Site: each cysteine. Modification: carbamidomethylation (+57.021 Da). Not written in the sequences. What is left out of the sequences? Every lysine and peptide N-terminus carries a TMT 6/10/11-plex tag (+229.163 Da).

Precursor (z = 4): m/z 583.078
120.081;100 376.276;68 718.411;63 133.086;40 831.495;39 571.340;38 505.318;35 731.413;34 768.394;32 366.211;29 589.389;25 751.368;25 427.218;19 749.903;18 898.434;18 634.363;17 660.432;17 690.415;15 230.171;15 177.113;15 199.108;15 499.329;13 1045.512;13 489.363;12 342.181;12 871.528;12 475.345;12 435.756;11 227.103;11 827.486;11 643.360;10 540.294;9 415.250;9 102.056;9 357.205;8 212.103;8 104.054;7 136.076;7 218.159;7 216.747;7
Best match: ANVGFLPPFPTLDPEEK, probability 0.99
Calculated monoisotopic mass: 2328.2771 Da; Matched intensity: 64%; Bond coverage: 8 of 16; Organism: Rattus norvegicus; Neutral mass: 2328.283 Da; Order not shown by the fragments: A1-N2, V3-G4, P7-D13
Fragment ions:
102.056 → immonium E
120.081 → immonium F
199.108 → int PT
227.103 → int PE
230.171 → cleaved tag
342.181 → int PPF
357.205 → y4-H2O 2+
366.211 → y4 2+
376.276 → y1
415.250 → b2
427.218 → int PTLD
505.318 → y2
571.340 → b4
634.363 → y3
690.415 → a5
718.411 → b5
731.413 → y4
749.903 → y11 2+
831.495 → b6

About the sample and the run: The sample was prepared from Rattus norvegicus. The enzyme used for digestion was trypsin. Mass spectrometer: Q Exactive HF. Fragmentation method: HCD.